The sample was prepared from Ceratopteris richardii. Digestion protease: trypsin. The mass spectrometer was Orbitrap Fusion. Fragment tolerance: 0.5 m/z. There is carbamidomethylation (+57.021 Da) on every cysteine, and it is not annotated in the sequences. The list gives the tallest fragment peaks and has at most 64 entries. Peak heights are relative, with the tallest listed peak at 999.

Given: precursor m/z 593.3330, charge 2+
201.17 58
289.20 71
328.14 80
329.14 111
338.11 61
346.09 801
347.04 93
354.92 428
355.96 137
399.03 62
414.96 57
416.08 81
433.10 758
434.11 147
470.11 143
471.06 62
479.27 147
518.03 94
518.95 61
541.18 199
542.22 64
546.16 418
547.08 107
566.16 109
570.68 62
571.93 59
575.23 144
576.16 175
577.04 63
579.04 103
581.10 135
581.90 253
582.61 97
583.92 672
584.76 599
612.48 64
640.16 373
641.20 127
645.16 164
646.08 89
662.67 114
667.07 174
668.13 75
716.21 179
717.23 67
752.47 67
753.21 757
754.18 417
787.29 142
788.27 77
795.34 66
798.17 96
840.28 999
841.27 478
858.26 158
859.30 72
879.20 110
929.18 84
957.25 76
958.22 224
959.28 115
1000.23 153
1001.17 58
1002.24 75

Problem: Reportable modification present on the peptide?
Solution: No, none to report.

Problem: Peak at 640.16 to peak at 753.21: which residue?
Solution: The separation is 113.05, consistent with leucine or isoleucine (L/I) at residue mass 113.08.

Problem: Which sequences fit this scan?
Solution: DIVAAAVLSGNR
Match probability: 0.99
Other candidates: none found

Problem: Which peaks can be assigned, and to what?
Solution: y2 (289.20) | y3 (346.09) | b4 (399.03) | y4-H2O (414.96) | y4-NH3 (416.08) | y4 (433.10) | y4 13C (434.11) | b5 (470.11) | b5 13C (471.06) | y10²⁺ (479.27) | b6 (541.18) | b6 13C (542.22) | y5 (546.16) | y5 13C (547.08) | p-H2O²⁺ (583.92) | b7 (640.16) | b7 13C (641.20) | y6 (645.16) | y6 13C (646.08) | y7 (716.21) | y7 13C (717.23) | b8 (753.21) | b8 13C (754.18) | y8 (787.29) | y8 13C (788.27) | b9 (840.28) | b9 13C (841.27) | y9 (858.26) | y9 13C (859.30) | y10 (957.25)

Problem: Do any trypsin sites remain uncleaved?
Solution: No, none.

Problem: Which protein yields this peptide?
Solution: Aconitate hydratase (KP509_20G029300, A0A8T2SEQ8), residues 618 to 629; it is shared, with other genes numbering 1.

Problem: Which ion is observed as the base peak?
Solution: The peak at m/z 840.28 is the ion b9, which here means the first 9 residues (DIVAAAVLS), charge 1+.

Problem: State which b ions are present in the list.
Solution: b4, b5, b6, b7, b8 and b9.